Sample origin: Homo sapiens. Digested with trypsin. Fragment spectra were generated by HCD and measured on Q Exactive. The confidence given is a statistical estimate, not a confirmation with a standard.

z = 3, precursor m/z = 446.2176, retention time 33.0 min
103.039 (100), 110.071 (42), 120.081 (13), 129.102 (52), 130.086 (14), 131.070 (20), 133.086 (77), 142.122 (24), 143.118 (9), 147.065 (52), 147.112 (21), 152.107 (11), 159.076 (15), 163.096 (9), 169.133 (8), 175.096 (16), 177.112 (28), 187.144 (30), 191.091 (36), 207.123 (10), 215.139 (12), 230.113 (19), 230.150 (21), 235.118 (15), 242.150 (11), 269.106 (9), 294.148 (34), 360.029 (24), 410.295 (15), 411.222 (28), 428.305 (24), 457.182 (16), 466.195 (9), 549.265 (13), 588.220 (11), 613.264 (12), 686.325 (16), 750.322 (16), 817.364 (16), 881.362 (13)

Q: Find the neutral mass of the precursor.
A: Neutral mass: 1335.631 Da; formula: (m/z − 1.00728) × 3.

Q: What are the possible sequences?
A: LTGAIMHFGN[Deamidated]M[Oxidation]K
How sure: confident

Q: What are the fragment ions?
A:
m/z 110.071: H immonium
m/z 120.081: F immonium
m/z 129.102: y1-H2O
m/z 130.086: y1-NH3
m/z 147.112: y1
m/z 187.144: a2
m/z 215.139: b2
m/z 230.113: int. TGA
m/z 230.150: y2-CH4SO
m/z 242.150: int. GAI
m/z 294.148: y2
m/z 457.182: int. HFGN[Deamidated]
m/z 466.195: y4
m/z 549.265: y5-CH4SO
m/z 613.264: y5
m/z 686.325: y6-CH4SO
m/z 750.322: y6
m/z 817.364: y7-CH4SO
m/z 881.362: y7